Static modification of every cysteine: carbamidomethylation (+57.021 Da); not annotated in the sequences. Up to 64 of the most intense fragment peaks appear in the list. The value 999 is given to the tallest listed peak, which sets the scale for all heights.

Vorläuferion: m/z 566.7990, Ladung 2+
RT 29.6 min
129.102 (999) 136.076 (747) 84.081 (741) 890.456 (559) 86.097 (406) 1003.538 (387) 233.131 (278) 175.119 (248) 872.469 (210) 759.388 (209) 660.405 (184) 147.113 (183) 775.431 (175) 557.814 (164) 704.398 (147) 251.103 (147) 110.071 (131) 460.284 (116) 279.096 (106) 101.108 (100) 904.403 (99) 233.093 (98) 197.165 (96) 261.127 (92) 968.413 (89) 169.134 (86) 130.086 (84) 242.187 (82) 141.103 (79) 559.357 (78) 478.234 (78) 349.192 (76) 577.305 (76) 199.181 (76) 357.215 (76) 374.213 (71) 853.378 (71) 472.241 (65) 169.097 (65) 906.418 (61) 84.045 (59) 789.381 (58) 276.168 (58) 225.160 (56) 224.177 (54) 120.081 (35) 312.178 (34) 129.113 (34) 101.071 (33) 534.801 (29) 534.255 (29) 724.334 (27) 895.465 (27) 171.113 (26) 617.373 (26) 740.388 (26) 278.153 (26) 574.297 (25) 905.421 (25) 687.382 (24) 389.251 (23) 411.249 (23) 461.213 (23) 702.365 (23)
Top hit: M(ox)IIGYQVHR (0.99)
Elemental formula: C50H81N15O13S
Calculated monoisotopic mass: 1131.5859 Da
Precursor mass error: -2.2 ppm
Explained intensity: 30%
Backbone bonds with an ion: 6 of 8
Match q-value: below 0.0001
Assignments: 175.119 = y1; 312.178 = y2; 411.249 = y3; 702.365 = y5; 759.388 = y6; 872.469 = y7; 261.127 = b2; 374.213 = b3; 233.131 = a2; 534.801 = parent-CH4SO(2+); 84.045 = Q-NH3 immonium; 86.097 = L/I immonium; 101.071 = Q immonium; 110.071 = H immonium; 129.113 = R immonium; 136.076 = Y immonium
Probably mixed in: YDEM(ox)VEAMK (2+, m/z 566.24): 147.113 = y1; 278.153 = y2; 279.096 = b2; 349.192 = y3; 478.234 = y4; 577.305 = y5; 724.334 = y6; 853.378 = y7; 968.413 = y8

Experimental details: The sample under study is from Nasonia vitripennis. The proteins were cleaved with trypsin. Tandem mass spectra were obtained on Q Exactive HF.